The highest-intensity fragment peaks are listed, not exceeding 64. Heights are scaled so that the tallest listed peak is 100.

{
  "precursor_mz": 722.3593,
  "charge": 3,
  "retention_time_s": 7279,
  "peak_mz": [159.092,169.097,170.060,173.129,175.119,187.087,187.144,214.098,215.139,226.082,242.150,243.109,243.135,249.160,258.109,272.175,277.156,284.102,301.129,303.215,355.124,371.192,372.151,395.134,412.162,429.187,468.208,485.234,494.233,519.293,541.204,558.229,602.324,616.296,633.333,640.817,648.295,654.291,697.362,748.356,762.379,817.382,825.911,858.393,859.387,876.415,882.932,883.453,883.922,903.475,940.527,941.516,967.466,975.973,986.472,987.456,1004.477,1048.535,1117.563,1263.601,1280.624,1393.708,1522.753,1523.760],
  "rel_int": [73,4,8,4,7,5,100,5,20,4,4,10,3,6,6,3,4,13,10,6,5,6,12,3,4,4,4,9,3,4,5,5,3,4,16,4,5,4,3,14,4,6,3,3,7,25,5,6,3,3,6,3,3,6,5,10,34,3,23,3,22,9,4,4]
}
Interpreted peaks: 303.22 (y2), 519.29 (y4), 633.33 (y5), 748.36 (y6), 876.42 (y7), 1004.48 (y8), 1117.56 (y9), 1280.62 (y10), 640.82 (y10^2+), 1393.71 (y11), 697.36 (y11^2+), 1522.75 (y12), 825.91 (y13^2+), 882.93 (y14^2+), 975.97 (y15^2+), 215.14 (b2), 859.39 (y7-NH3), 986.47 (y8-H2O), 987.46 (y8-NH3), 494.23 (y8-NH3^2+), 1263.60 (y10-NH3), 967.47 (y15-NH3^2+), 187.14 (a2), 242.15 (internal-IQ), 243.11 (internal-NQ), 243.14 (internal-EL), 249.16 (internal-LY-CO), 258.11 (internal-QE), 277.16 (internal-LY), 301.13 (internal-WN), 371.19 (internal-QEL), 372.15 (internal-NQE), 429.19 (internal-WNQ), 485.23 (internal-NQEL), 558.23 (internal-WNQE), 159.09 (imm(W)), 1523.76 (y12 13C)
ID: TLWNQELYIQQDNSERK
Estimated confidence: 0.99
Could also be: none
Cleavages seen: 13 of 16
Species: Homo sapiens
Measured neutral mass: 2164.056 Da
Order not fixed by the main ion series: T1-L2, S14-E15, R16-K17

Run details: Sample source (organism): Homo sapiens. Recorded for this sample: material: cell line; strain: JHOS4. Proteolytic enzyme: trypsin. Tandem mass spectra were obtained by HCD.